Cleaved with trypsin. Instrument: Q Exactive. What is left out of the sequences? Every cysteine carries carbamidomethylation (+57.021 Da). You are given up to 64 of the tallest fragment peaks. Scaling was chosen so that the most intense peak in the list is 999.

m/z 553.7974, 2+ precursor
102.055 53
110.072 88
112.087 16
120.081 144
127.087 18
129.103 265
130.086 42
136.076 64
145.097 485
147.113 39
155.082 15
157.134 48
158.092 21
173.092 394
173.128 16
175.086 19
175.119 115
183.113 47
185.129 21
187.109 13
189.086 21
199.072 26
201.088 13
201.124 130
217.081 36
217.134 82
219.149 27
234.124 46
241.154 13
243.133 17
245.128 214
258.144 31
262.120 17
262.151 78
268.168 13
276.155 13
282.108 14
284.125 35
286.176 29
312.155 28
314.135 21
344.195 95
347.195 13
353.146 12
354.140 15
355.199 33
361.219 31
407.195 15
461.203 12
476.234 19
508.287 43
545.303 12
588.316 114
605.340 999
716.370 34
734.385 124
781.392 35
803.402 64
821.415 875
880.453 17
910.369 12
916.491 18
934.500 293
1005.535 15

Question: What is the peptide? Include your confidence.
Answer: TAISEPFVSR
How sure: 99%
Lower-ranked matches: none close

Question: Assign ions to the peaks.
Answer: 605.340 y5 | 821.415 y7 | 145.097 a2 | 173.092 b2 | 934.500 y8 | 245.128 int. PF | 120.081 Imm-F | 201.124 int. IS | 734.385 y6 | 175.119 y1 | 588.316 y5-NH3 | 344.195 y3-NH3 | 217.134 int. PF-CO | 262.151 y2 | 803.402 y7-H2O | 102.055 Imm-E | 157.134 int. AI-CO | 183.113 int. IS-H2O | 508.287 y4 | 217.081 int. SE | 716.370 y6-H2O | 355.199 b4-H2O | 361.219 y3 | 286.176 b3 | 199.072 int. SE-H2O | 189.086 int. SE-CO | 158.092 y1-NH3 | 314.135 int. SEP | 185.129 int. AI | 916.491 y8-H2O | 173.128 int. IS-CO | 112.087 Imm-R-NH3 | 155.082 b2-H2O | 1005.535 y9 | 187.109 int. VS | 268.168 b3-H2O | 461.203 int. SEPF

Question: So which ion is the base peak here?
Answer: The annotation at m/z 605.340 is y5, which stands for the last 5 residues (PFVSR), charge 1+.

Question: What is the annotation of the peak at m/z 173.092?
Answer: m/z 173.092 is assigned as b2, that is, the first 2 residues (TA), charge 1+.

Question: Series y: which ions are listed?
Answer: y1, y2, y3, y4, y5, y6, y7, y8 and y9.

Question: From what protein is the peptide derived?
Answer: HAMP domain-containing protein (FUT82_10275, A0AAE6IU31, Treponema phagedenis), residues 147 to 156; it is shared, with other genes numbering 1.